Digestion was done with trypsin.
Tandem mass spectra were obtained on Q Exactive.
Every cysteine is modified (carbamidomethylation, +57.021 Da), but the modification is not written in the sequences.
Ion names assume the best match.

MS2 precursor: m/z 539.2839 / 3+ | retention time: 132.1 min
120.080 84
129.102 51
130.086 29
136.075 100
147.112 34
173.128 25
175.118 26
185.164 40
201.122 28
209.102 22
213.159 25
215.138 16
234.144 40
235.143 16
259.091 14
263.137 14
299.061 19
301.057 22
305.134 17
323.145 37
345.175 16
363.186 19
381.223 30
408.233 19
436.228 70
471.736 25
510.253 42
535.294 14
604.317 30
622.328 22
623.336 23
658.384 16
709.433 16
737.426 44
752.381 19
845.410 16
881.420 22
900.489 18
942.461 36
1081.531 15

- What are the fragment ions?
  120.08 imm F | 129.10 y1-H2O | 130.09 y1-NH3 | 147.11 y1 | 173.13 int SL-CO | 185.16 int IV-CO | 201.12 int SL | 209.10 b2 | 213.16 int IV | 234.14 y2 | 259.09 int EE | 305.13 b3-H2O | 323.15 b3 | 345.18 y3-H2O | 363.19 y3 | 408.23 a4 | 436.23 b4 | 510.25 y4 | 535.29 b5 | 604.32 b6-H2O | 622.33 b6 | 623.34 y5 | 752.38 y6 | 881.42 y7 | 1081.53 y9

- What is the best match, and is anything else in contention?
  HANIVSLEEIFESK
Confidence: 0.99
Probably mixed in: LRLPAGEYVIVPSTFEPHK/4 at m/z 539.05, with 381.22 y3 | 737.43 b7 | 845.41 y7 | 900.49 b8 | 942.46 y8